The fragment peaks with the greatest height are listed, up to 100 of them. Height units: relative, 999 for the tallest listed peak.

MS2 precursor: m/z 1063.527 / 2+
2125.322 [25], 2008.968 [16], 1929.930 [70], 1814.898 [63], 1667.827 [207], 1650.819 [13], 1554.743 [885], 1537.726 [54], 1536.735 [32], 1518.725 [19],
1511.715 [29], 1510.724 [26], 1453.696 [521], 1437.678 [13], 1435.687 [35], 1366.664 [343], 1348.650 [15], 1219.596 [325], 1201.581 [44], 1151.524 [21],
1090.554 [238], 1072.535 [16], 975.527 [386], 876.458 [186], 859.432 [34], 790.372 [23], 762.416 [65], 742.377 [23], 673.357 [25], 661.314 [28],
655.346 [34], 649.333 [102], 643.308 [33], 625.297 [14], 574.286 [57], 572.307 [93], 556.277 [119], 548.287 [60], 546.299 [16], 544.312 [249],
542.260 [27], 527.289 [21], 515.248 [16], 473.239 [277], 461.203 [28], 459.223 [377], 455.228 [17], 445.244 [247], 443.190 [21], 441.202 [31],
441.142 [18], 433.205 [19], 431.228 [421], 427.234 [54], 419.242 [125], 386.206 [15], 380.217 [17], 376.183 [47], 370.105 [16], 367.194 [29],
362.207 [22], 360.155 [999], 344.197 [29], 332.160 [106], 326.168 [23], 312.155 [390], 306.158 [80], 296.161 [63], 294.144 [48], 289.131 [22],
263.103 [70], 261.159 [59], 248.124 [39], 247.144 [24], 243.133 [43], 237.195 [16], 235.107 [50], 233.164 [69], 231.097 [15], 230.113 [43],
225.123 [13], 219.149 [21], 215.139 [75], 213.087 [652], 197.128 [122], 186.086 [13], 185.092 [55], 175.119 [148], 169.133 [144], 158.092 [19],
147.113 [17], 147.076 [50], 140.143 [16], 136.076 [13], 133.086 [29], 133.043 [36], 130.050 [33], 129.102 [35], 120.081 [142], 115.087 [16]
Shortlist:
- VPDFITSFEDVNLTEIMR (confident, 99%)
Modifications: none
Molecular formula: C95H148N22O31S
Share of listed intensity explained: 85%
Backbone bonds with an ion: 16 of 17
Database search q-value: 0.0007
Observed mass: 2125.039 Da
Order not fixed by the main ion series: V1-P2
What each peak is:
120.081 → imm. F
158.092 → y1-NH3
169.133 → a2
175.119 → y1
185.092 → int(PD-CO)
197.128 → b2
213.087 → int(PD)
215.139 → int(IT)
225.123 → int(EI-H2O)
231.097 → int(TE)
233.164 → int(FI-CO)
235.107 → int(SF)
243.133 → int(EI)
261.159 → int(FI)
263.103 → int(DF)
289.131 → y2-NH3
294.144 → b3-H2O
306.158 → y2
312.155 → b3
344.197 → int(FIT-H2O)
360.155 → int(PDF)
362.207 → int(FIT)
376.183 → int(DFI)
419.242 → y3
431.228 → a4
459.223 → b4
473.239 → int(PDFI)
544.312 → a5
548.287 → y4
572.307 → b5
574.286 → int(PDFIT)
649.333 → y5
655.346 → b6-H2O
661.314 → int(PDFITS)
673.357 → b6
742.377 → b7-H2O
762.416 → y6
859.432 → y7-NH3
876.458 → y7
975.527 → y8
1072.535 → y9-H2O
1090.554 → y9
1151.524 → b10
1201.581 → y10-H2O
1219.596 → y10
1348.650 → y11-H2O
1366.664 → y11
1435.687 → y12-H2O
1453.696 → y12
1536.735 → y13-H2O
1537.726 → y13-NH3
1554.743 → y13
1667.827 → y14
1814.898 → y15
1929.930 → y16
2008.968 → y17-H2O

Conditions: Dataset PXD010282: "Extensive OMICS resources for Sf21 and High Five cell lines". Species in the dataset: Spodoptera frugiperda and Trichoplusia ni. Digest: trypsin. The peak lists were processed by MaxQuant, which moves fragments of known charge to their 1+ m/z.